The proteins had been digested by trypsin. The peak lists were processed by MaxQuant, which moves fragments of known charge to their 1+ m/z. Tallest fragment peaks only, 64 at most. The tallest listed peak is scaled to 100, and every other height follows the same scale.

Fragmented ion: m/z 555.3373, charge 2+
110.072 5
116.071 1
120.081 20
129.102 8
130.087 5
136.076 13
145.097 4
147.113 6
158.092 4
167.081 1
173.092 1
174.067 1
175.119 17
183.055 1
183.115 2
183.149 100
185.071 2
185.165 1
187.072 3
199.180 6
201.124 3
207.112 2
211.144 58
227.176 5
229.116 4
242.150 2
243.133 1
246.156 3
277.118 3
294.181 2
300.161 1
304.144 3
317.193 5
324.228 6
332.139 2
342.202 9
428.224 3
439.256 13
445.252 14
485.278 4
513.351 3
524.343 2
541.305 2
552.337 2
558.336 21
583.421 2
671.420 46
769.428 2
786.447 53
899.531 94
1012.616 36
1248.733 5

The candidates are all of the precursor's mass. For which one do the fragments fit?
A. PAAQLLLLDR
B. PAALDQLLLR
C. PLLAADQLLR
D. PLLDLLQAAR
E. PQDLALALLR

Which one? D, PLLDLLQAAR.

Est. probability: 99%
Peak annotations: 175.119 y(1) | 246.156 y(2) | 317.193 y(3) | 445.252 y(4) | 558.336 y(5) | 671.420 y(6) | 786.447 y(7) | 899.531 y(8) | 1012.616 y(9) | 211.144 b(2) | 324.228 b(3) | 439.256 b(4) | 552.337 b(5) | 158.092 y(1)-17 | 428.224 y(4)-17 | 541.305 y(5)-17 | 183.149 a(2) | 524.343 a(5) | 199.180 LL-28 internal | 227.176 LL internal | 242.150 LQ internal | 342.202 LLD internal